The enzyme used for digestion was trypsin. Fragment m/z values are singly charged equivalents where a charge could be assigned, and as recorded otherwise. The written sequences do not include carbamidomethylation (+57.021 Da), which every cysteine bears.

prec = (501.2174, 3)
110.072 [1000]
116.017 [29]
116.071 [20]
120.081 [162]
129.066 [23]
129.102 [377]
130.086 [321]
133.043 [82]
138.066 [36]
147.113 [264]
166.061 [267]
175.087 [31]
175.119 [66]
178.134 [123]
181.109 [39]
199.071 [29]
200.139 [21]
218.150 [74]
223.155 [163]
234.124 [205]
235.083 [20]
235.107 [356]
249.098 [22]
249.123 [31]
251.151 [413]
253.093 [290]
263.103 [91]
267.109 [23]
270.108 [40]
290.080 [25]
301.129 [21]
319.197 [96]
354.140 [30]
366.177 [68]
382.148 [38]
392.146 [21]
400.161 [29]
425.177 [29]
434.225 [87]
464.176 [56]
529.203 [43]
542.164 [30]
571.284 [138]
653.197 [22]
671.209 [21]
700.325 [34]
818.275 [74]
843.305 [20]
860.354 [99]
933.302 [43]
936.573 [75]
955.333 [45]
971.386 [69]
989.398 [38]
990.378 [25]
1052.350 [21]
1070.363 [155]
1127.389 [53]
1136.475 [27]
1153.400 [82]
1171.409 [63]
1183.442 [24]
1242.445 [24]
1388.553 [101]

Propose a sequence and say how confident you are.
LHDFECEHDTAK (very strong)

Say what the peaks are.
- 110.072: Imm-H
- 120.081: Imm-F
- 129.102: y1-H2O
- 130.086: y1-NH3
- 133.043: Imm-C(cam)
- 147.113: y1
- 200.139: y2-H2O
- 218.150: y2
- 223.155: a2
- 235.107: DF-CO internal
- 249.098: EH-H2O internal
- 251.151: b2
- 253.093: HD internal
- 263.103: DF internal
- 267.109: EH internal
- 290.080: EC internal
- 319.197: y3
- 354.140: HDT internal
- 366.177: b3
- 392.146: DFE internal
- 400.161: HDF internal
- 425.177: HDTA internal
- 434.225: y4
- 529.203: HDFE internal
- 542.164: CEHD internal
- 571.284: y5
- 700.325: y6
- 860.354: y7
- 971.386: y8-H2O
- 989.398: y8
- 1136.475: y9
- 1183.442: b9
- 1388.553: y11

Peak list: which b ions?
b2, b3 and b9.